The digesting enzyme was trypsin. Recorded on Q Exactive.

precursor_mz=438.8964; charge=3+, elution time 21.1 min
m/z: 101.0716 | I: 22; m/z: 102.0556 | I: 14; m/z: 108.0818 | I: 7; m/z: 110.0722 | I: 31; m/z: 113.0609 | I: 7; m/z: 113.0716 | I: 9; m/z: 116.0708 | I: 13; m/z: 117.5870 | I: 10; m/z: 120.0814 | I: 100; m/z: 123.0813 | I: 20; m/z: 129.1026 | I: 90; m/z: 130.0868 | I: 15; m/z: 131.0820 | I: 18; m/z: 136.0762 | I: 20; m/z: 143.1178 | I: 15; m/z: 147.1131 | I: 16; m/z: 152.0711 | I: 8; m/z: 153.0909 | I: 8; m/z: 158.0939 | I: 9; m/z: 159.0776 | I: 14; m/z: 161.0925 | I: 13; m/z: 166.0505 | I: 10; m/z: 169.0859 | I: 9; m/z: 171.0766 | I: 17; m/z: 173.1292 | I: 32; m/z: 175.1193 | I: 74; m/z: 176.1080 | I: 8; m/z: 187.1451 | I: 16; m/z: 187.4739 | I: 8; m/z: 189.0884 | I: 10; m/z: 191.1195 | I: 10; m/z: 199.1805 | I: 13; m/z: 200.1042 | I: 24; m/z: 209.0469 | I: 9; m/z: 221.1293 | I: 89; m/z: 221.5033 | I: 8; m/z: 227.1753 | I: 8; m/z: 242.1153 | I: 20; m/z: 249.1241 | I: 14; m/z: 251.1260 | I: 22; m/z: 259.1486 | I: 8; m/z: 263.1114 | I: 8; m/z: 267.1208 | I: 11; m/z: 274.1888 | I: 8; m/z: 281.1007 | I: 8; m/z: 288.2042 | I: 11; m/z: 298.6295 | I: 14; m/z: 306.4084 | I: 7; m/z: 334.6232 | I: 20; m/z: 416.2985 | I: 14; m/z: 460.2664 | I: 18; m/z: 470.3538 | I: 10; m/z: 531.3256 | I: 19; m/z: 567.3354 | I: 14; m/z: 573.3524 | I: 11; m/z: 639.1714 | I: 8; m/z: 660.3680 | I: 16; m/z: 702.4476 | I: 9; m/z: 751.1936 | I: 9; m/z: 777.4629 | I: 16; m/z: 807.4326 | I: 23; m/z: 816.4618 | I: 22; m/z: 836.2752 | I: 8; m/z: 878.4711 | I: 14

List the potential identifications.
#1 TFTSAFEDIKR: 99%

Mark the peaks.
175.1193 (y1), 416.2985 (y3), 531.3256 (y4), 660.3680 (y5), 807.4326 (y6), 878.4711 (y7), 249.1241 (b2), 158.0939 (y1-NH3), 221.1293 (a2), 102.0556 (imm(E)), 120.0814 (imm(F))

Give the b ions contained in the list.
b2.